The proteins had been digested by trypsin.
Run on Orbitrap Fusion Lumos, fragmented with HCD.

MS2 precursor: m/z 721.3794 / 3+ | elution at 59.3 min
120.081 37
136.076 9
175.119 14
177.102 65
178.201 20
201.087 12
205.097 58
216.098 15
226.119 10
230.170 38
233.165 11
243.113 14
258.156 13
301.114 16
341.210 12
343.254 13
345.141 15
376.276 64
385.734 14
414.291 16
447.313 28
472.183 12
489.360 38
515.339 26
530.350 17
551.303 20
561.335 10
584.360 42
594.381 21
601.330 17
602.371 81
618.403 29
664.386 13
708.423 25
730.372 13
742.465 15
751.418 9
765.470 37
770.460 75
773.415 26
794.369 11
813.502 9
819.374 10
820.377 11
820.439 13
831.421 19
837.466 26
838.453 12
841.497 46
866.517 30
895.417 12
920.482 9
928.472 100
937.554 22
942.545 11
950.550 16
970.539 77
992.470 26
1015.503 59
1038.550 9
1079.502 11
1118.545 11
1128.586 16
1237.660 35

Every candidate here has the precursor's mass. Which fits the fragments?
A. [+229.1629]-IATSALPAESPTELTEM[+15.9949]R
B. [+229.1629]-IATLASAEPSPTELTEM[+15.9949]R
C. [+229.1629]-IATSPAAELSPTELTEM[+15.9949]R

Best fit: C

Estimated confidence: 99%
Annotation: y1 +R at 175.119, y6 at 794.369, y7 +T at 895.417, y8 +P at 992.470, y9 +S at 1079.502, b1 +[+229.1629]-I at 343.254, b2 +A at 414.291, b3 +T at 515.339, b4 +S at 602.371, b6 +PA at 770.460, b7 +A at 841.497, b8 +E at 970.539, y2-CH4SO at 258.156, y5-CH4SO at 601.330, y6-CH4SO at 730.372, y7-CH4SO at 831.421, y8-CH4SO at 928.472, y9-CH4SO at 1015.503, y10-CH4SO at 1128.586, b4-H2O at 584.360, a6 at 742.465, a7 at 813.502, a8 at 942.545, cleaved tag at 230.170